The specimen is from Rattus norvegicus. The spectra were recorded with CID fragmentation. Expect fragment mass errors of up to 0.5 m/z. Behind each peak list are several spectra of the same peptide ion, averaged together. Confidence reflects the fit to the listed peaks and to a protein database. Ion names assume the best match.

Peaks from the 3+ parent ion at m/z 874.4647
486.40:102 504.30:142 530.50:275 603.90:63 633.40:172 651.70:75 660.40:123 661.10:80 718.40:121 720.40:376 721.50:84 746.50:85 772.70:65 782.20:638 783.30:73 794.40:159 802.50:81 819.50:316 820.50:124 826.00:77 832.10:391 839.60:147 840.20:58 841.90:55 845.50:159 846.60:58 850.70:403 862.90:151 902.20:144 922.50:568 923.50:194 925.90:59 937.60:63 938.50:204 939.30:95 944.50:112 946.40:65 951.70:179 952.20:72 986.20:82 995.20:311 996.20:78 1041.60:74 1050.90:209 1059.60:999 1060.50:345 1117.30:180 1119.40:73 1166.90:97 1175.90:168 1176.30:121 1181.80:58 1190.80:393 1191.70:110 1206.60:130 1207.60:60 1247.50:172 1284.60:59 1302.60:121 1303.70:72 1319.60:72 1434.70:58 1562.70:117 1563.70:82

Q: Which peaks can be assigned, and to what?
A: {"y4": 486.40, "y5": 633.40, "y6": 720.40, "y7": 819.50, "y8": 922.50, "y10": 1206.60, "y10^2+": 603.90, "y11": 1319.60, "y11^2+": 660.40, "y12": 1434.70, "y14^2+": 839.60, "y16^2+": 938.50, "y19^2+": 1117.30, "y20^2+": 1190.80, "y20^3+": 794.40, "y21^2+": 1247.50, "y21^3+": 832.10, "b4": 504.30, "b6": 746.50, "b7": 845.50, "b8": 944.50, "b14^2+": 850.70, "b15^2+": 902.20, "b16^2+": 951.70, "b20^2+": 1175.90, "y7-17": 802.50, "y20-18^2+": 1181.80, "b9^2+ or y9^2+": 530.50, "b13^2+ or y13^2+": 782.20, "b17-18^2+ or y17-18^2+": 986.20, "y17^2+ or b17^2+": 995.20, "y9 or b9": 1059.60, "b11 or y11-17": 1302.60, "y13 or b13": 1562.70, "y6 isotope": 721.50, "y7 isotope": 820.50, "b7 isotope": 846.60, "y8 isotope": 923.50, "y10 isotope": 1207.60}

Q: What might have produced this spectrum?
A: KLFDELVVDKDLFHCVSFTIPR, probability 99%

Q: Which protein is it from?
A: Alpha-1-inhibitor 3 (A1i3, P14046), residues 72 to 93.

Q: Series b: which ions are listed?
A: b4, b6, b7, b8, b14, b15, b16 and b20.

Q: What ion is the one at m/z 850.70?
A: That peak, m/z 850.70, is b14^2+: the first 14 residues (KLFDELVVDKDLFH), charge 2+.